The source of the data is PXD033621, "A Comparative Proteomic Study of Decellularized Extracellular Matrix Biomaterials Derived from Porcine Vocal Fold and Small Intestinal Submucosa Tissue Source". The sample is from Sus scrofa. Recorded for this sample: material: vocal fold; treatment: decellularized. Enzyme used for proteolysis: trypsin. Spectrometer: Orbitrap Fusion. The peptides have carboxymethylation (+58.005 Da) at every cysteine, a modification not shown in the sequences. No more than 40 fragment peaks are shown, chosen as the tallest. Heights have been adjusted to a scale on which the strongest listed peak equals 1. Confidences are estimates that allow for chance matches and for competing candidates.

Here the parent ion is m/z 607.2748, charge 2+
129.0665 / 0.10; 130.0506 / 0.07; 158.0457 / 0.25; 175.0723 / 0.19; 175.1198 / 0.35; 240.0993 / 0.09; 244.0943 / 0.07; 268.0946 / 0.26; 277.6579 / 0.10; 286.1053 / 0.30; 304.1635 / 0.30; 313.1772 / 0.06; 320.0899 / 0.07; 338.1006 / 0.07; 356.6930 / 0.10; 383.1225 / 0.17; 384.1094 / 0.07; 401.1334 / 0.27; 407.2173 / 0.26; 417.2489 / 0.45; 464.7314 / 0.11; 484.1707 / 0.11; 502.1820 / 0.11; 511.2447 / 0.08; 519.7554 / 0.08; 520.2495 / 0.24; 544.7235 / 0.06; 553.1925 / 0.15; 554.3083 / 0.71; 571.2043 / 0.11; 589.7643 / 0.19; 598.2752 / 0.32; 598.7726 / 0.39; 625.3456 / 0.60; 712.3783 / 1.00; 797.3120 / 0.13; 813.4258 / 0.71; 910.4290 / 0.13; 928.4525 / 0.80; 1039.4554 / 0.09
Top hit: [Formyl]-EQDTSAHLER - fairly confident
Chemical formula: C48H76N16O21 | Monoisotopic mass: 1212.5371 Da | Cleavages seen: 9 of 9 | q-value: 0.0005
Ion assignments: 130.0506 (a1) | 158.0457 (b1) | 175.1198 (y1) | 244.0943 (QD internal) | 268.0946 (b2-H2O) | 286.1053 (b2) | 304.1635 (y2) | 313.1772 (y5++) | 356.6930 (y6++) | 383.1225 (b3-H2O) | 384.1094 (b3-NH3) | 401.1334 (b3) | 407.2173 (y7++) | 417.2489 (y3) | 464.7314 (y8++) | 484.1707 (b4-H2O) | 502.1820 (b4) | 519.7554 (y9-H2O++) | 520.2495 (y9-NH3++) | 554.3083 (y4) | 571.2043 (b5-H2O) | 598.2752 (precursor-H2O++) | 598.7726 (precursor-NH3++) | 625.3456 (y5) | 712.3783 (y6) | 797.3120 (b7) | 813.4258 (y7) | 928.4525 (y8)